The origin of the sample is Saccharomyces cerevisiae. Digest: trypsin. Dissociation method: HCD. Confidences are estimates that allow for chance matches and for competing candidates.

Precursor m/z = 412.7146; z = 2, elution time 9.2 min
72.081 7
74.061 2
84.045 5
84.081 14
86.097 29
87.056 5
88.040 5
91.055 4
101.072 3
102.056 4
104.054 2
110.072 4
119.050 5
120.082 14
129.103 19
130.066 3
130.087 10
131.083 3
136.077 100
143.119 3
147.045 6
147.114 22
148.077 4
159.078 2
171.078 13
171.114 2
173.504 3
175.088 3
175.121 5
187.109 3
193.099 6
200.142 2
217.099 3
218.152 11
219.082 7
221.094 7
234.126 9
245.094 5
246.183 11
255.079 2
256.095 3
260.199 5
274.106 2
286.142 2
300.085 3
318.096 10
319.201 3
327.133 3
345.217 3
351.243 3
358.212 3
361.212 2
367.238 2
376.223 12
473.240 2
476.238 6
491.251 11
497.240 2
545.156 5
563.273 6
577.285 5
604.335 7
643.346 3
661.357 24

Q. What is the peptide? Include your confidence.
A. YGLDGTAK (0.99)

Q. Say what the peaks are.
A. {"147.11": "y1", "218.15": "y2", "319.20": "y3", "376.22": "y4", "491.25": "y5", "604.34": "y6", "661.36": "y7", "221.09": "b2", "129.10": "y1-H2O", "130.09": "y1-NH3", "200.14": "y2-H2O", "358.21": "y4-H2O", "473.24": "y5-H2O", "643.35": "y7-H2O", "193.10": "a2", "131.08": "int. GT-CO", "143.12": "int. GL-CO", "159.08": "int. GT", "171.11": "int. GL", "256.10": "int. DGT-H2O", "274.11": "int. DGT", "286.14": "int. GLD", "74.06": "imm(T)", "84.08": "imm(K-NH3)", "86.10": "imm(L/I)", "88.04": "imm(D)", "136.08": "imm(Y)"}

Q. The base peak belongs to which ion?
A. mz=136.077; ion=imm(Y); description=the immonium ion of tyrosine

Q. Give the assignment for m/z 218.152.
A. The peak at m/z 218.152 is the ion y2, which here means the last 2 residues (AK), charge 1+.